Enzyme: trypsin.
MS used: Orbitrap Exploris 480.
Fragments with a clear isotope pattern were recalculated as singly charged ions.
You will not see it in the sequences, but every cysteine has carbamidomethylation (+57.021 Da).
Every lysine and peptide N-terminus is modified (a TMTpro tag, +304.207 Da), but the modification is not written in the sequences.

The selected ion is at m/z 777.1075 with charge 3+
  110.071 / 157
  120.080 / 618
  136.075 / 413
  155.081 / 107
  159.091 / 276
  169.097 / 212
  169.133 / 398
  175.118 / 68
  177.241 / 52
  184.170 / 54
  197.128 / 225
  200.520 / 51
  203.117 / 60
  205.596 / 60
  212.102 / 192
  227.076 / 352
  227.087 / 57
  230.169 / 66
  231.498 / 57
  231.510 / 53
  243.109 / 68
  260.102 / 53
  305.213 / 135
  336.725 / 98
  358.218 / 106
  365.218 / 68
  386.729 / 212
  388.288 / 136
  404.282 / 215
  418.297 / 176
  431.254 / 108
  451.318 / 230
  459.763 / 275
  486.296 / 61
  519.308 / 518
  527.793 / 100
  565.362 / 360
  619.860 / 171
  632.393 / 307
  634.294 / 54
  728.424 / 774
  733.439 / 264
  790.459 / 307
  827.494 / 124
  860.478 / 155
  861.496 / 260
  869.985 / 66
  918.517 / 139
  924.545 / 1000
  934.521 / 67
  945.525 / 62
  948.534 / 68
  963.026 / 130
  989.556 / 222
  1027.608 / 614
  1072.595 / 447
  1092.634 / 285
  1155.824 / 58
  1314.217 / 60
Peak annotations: 451.318: y1 | 565.362: y2 | 728.424: y3 | 827.494: y4 | 924.545: y5 | 1092.634: y7 | 404.282: b1 | 519.308: b2 | 632.393: b3 | 733.439: b4 | 790.459: b5 | 861.496: b6 | 918.517: b7 | 989.556: b8 | 1072.595: b9-H2O | 169.097: int. PA | 169.133: int. PV-CO | 197.128: int. PV | 365.218: int. PAPV | 120.080: imm. F | 136.075: imm. Y | 305.213: tag ion
Possible sequences: {"VDITGAGATFPAPVYNK": 0.99}
Cleavages seen: 14 of 16
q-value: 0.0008
Neutral mass: 2328.301 Da
Termini: one end was not made by the enzyme
Order taken from the database: T9-F10, P11-A12